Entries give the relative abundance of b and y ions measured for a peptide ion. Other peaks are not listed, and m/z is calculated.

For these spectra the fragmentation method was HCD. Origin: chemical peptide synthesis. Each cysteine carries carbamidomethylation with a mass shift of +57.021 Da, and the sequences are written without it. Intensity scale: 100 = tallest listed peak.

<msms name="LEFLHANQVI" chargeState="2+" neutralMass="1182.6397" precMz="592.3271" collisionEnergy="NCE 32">
<m_z>132.102 231.170 243.134 390.202 413.216 477.246 640.345 681.368 711.382 825.425 941.520 953.484 1052.552</m_z>
<ab>47 31 65 8 11 15 18 8 54 36 18 100 20</ab>
<annotation>"y1" "y2" "b2" "b3" "b7^2" "b8^2" "b5" "y6" "b6" "b7" "y8" "b8" "b9"</annotation>
</msms>

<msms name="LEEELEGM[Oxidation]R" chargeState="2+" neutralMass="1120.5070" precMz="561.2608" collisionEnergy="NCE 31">
<m_z>175.119 243.134 311.155 322.154 372.177 379.176 501.219 508.218 614.303 621.302 750.345 879.388 1008.430</m_z>
<ab>7 86 5 1 17 42 10 50 2 43 35 100 24</ab>
<annotation>"y1" "b2" "y5^2" "y2" "b3" "y3" "b4" "y4" "b5" "y5" "y6" "y7" "y8"</annotation>
</msms>

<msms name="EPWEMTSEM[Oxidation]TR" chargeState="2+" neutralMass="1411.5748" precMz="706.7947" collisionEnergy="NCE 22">
<m_z>175.119 227.103 276.167 413.182 423.202 542.225 552.245 593.747 639.277 642.273 673.265 740.324 774.313 871.365 1000.407 1186.487</m_z>
<ab>6 2 8 2 15 5 17 53 58 12 5 100 1 73 28 13</ab>
<annotation>"y1" "b2" "y2" "b3" "y3" "b4" "y4" "y9^2" "y5" "y10^2" "b5" "y6" "b6" "y7" "y8" "y9"</annotation>
</msms>

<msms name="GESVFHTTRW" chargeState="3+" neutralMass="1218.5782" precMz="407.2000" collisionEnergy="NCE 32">
<m_z>187.071 205.097 350.680 361.198 424.214 462.246 473.748 508.251 517.264 563.294 700.353 847.421</m_z>
<ab>26 4 59 5 42 20 5 4 18 100 62 50</ab>
<annotation>"b2" "y1" "y5^2" "y2" "y6^2" "y3" "y7^2" "b9^2" "y8^2" "y4" "y5" "y6"</annotation>
</msms>

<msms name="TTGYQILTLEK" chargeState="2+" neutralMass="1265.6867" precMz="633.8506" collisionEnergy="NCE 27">
<m_z>147.113 203.103 260.124 276.155 389.239 422.761 423.187 490.287 504.292 532.803 551.246 583.327 603.371 664.330 716.455 777.414 844.514 1007.577 1064.599 1165.646</m_z>
<ab>8 51 9 7 9 3 6 26 5 1 5 13 31 4 33 2 39 14 100 4</ab>
<annotation>"y1" "b2" "b3" "y2" "y3" "y7^2" "b4" "y4" "y8^2" "y9^2" "b5" "y10^2" "y5" "b6" "y6" "b7" "y7" "y8" "y9" "y10"</annotation>
</msms>